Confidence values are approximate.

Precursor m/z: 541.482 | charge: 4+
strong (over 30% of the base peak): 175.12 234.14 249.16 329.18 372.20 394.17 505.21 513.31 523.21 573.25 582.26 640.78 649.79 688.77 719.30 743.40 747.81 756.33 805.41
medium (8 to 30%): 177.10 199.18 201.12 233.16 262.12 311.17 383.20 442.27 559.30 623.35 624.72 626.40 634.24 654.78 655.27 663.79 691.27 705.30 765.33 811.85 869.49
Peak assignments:
y2 234.14
y3 394.17
y4-H2O 505.21
y4 523.21
y5-NH3 634.24
y11++ 688.77
y6-NH3 691.27
Ranked matches: {"EAFLYYPIQYEGQEC[+57.0215]SK plus a calcium ion in place of two protons (+37.947 Da), site not determined": 0.40}
Observed mass: 2161.899 Da

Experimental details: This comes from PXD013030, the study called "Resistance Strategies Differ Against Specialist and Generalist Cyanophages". The sample: organism: Synechococcus; treatment: cyanophage infection. Proteins were subjected to digestion with trypsin. Fragment spectra were generated by HCD and measured on Q Exactive.